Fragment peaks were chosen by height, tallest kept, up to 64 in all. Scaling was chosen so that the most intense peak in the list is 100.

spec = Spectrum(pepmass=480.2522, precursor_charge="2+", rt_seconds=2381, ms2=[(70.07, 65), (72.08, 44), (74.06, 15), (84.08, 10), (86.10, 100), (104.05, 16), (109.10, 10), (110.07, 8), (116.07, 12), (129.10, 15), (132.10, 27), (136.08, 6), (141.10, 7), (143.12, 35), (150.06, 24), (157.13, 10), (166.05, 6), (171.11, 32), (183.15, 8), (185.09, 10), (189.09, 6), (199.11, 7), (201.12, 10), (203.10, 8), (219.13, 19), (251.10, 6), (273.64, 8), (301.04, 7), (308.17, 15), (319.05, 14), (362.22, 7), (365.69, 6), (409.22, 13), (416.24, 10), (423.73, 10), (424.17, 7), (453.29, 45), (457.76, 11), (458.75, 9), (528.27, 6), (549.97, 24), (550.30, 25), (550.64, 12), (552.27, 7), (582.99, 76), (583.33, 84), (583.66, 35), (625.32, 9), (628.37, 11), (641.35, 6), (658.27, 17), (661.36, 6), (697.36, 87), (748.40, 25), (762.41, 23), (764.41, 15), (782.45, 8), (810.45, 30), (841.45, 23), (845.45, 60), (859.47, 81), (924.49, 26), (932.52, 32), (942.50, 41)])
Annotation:
  150.06 y1 +M
  748.40 y7
  845.45 y8 +P
  697.36 b7
  810.45 b8 +L
  782.45 a8
  583.33 int PNSKGV
  70.07 immonium P
  72.08 immonium V
  84.08 immonium K-NH3
  86.10 immonium L/I
  104.05 immonium M
ID: NPNSKGVLM
Match probability: 0.90
Chemical formula: C40H70N12O13S | Intensity explained: 38% | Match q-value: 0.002 | Organism: Homo sapiens | Precursor neutral mass: 958.490 Da | Order taken from the database: N3-V7

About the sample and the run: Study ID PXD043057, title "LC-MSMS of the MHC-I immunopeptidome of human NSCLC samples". The biological source of the sample is Homo sapiens. Sample conditions: material: lung tumor tissue; clinical group: non-small cell lung carcinoma; extract: MHC class I immunoprecipitation (W6/32), eluted peptides. The samples were not digested with a protease. Note that the instrument was orbitrap.